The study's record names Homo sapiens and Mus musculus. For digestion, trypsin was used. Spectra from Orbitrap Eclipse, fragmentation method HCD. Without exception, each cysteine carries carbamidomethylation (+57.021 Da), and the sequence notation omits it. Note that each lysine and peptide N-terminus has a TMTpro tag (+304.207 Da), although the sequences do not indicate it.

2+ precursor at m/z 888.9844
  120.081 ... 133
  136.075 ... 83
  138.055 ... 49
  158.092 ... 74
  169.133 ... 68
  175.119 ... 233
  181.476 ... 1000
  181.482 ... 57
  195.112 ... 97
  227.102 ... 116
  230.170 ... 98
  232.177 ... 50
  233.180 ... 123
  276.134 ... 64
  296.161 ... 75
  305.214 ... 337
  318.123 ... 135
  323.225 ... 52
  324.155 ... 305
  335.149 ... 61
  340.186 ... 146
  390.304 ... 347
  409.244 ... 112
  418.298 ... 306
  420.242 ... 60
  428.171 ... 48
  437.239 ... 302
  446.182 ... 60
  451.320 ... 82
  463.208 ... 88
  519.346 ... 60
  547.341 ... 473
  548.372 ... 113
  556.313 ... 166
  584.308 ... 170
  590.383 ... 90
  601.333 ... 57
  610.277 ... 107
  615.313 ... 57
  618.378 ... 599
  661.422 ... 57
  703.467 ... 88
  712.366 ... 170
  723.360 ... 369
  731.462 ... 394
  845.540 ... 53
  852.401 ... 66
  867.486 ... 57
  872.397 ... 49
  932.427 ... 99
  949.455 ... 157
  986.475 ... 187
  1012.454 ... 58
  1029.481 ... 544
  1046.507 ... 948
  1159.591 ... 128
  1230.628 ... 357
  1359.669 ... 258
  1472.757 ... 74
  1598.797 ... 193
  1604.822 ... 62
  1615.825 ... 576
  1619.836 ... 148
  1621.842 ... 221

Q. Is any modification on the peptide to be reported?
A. The answer is no.

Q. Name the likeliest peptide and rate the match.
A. IEALPPELFQCR, 99%

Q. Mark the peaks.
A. Imm-F 120.081 | y(1)-NH3 158.092 | y(1) 175.119 | int PP 195.112 | int PE 227.102 | int FQ 276.134 | whole tag 305.214 | y(2)-NH3 318.123 | int PPE 324.155 | y(2) 335.149 | int PEL 340.186 | a(1) 390.304 | b(1) 418.298 | int LPPE 437.239 | y(3)-NH3 446.182 | y(3) 463.208 | a(2) 519.346 | b(2) 547.341 | int PPELF 584.308 | a(3) 590.383 | y(4) 610.277 | int PELFQ 615.313 | b(3) 618.378 | a(4) 703.467 | int PPELFQ 712.366 | y(5) 723.360 | b(4) 731.462 | y(6) 852.401 | y(7)-NH3 932.427 | y(7) 949.455 | y(8)-NH3 1029.481 | y(8) 1046.507 | y(9) 1159.591 | y(10) 1230.628 | y(11) 1359.669

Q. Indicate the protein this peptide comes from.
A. Volume-regulated anion channel subunit LRRC8A (Lrrc8a, Q80WG5, Mus musculus), residues 720 to 731.